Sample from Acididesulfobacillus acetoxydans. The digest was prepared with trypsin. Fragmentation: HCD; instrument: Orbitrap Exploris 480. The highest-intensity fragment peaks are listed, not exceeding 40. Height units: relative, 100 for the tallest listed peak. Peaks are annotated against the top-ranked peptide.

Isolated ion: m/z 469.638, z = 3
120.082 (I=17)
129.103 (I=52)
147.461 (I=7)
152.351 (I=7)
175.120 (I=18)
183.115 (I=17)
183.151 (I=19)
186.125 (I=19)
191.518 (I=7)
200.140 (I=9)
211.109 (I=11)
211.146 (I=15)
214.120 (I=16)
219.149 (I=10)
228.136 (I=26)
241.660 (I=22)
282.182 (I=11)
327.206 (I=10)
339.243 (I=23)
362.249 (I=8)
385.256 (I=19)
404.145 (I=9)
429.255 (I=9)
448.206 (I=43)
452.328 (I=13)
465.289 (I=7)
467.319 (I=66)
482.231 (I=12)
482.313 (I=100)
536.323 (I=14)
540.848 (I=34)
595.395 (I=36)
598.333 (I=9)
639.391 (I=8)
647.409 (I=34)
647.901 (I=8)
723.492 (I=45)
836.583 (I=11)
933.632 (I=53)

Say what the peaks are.
y1+: 175.120
y3+: 385.256
y4+: 482.313
y4++: 241.660
y5+: 595.395
y6+: 723.492
y6++: 362.249
y7+: 836.583
y8+: 933.632
y8++: 467.319
y9++: 540.848
y11++: 647.409
b2+: 228.136
b3+: 327.206
y4-NH3+: 465.289
b2-NH3+: 211.109
a2+: 200.140
int. PI-CO: 183.151
int. NV-CO: 186.125
int. PI: 211.146
int. NV: 214.120
int. PIK: 339.243
int. PIKL: 452.328
immonium F: 120.082

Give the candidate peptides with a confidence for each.
LNVFPIKLPPLR
How sure: 99%

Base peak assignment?
The annotation at m/z 482.313 is y4+, which stands for the last 4 residues (PPLR), charge 1+.

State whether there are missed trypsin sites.
The missed-cleavage count is 1, with no cut after K7.

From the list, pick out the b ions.
b2 and b3.

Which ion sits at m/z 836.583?
Identity of m/z 836.583: y7+ - the last 7 residues (IKLPPLR), charge 1+.